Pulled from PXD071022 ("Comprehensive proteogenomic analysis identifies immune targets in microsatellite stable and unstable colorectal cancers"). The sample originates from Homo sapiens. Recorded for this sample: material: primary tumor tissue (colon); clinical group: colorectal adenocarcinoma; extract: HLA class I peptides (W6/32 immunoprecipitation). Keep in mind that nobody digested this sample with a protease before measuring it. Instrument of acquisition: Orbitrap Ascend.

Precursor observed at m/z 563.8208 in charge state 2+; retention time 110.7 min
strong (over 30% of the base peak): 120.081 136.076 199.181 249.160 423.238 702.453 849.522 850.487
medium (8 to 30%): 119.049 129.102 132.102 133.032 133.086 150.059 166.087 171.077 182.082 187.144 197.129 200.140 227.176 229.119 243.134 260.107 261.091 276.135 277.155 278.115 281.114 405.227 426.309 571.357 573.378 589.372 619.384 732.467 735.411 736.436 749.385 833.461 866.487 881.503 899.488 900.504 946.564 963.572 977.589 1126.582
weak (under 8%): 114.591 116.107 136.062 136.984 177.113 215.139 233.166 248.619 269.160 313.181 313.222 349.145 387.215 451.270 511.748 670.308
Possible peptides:
* YLAKLIFQM, probability 0.99
Mods: none | Formula: C55H87N11O12S | Mass error: +1.2 ppm | Explained intensity: 58% | Cleavages seen: 6 of 8 | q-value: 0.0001 | Precursor neutral mass: 1125.627 Da | Order not fixed by the main ion series: A3-L5
Ions assigned:
mz,ion
150.059,y1
278.115,y2
850.487,y7
963.572,y8
277.155,b2
589.372,b5
702.453,b6
849.522,b7
977.589,b8
260.107,y2-H2O
261.091,y2-NH3
833.461,y7-NH3
571.357,b5-H2O
249.160,a2
199.181,internal LI-CO
200.140,internal AK
227.176,internal LI
276.135,internal FQ
313.222,internal LAK
426.309,internal LAKL
120.081,imm(F)
136.076,imm(Y)